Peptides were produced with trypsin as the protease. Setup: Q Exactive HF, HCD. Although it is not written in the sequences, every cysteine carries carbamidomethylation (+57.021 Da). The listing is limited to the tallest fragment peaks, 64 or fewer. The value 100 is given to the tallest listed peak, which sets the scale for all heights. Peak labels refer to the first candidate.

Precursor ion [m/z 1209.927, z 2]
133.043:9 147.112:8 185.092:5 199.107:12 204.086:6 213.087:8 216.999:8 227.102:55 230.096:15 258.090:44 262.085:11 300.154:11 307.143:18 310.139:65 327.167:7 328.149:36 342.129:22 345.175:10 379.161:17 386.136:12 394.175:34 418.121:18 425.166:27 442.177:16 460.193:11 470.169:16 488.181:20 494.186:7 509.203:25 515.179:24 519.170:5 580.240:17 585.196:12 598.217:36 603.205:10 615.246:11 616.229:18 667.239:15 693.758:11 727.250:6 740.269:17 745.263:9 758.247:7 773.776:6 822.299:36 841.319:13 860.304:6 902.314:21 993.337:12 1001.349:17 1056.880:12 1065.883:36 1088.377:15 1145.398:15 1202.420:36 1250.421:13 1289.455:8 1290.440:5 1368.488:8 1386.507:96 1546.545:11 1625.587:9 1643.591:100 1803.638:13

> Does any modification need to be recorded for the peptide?
Yes, it has acetylation on the N-terminus.

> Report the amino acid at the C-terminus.
Lysine (K)

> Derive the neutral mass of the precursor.
Result 2417.839 Da; calc: (m/z − 1.00728) × 2.

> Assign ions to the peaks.
147.112 y1 +K
307.143 y2 +C
394.175 y3 +S
509.203 y4 +D
580.240 y5 +A
740.269 y6 +C
841.319 y7 +T
1001.349 y8 +C
1088.377 y9 +S
1145.398 y10 +G
1202.420 y11 +G
1289.455 y12 +S
1386.507 y13 +P
693.758 y13++
1546.545 y14 +C
773.776 y14++
1643.591 y15 +P
822.299 y15++
902.314 y16++ +C
1065.883 y19++ +PET
386.136 b3 +(+42.01)-MDP
515.179 b4 +E
616.229 b5 +T
1368.488 y13-H2O
1625.587 y15-H2O
1056.880 y19-H2O++
598.217 b5-H2O
758.247 b6-H2O
185.092 PS internal
199.107 PE-CO internal
213.087 DP internal
227.102 PE internal
230.096 CP-CO internal
258.090 CP internal
262.085 TC internal
310.139 PET-H2O internal
328.149 PET internal
342.129 DPE internal
418.121 CPC internal
442.177 PCPS internal
488.181 PETC internal
519.170 TCPC internal
745.263 PETCPC internal
133.043 imm. C(cam)

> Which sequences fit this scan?
1. (+42.01)-MDPETCPCPSGGSCTCADSCK (almost certain, 99%)

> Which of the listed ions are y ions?
y1, y2, y3, y4, y5, y6, y7, y8, y9, y10, y11, y12, y13, y14, y15, y16 and y19.

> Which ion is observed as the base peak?
m/z 1643.591: y15, the last 15 residues (PCPSGGSCTCADSCK), charge 1+.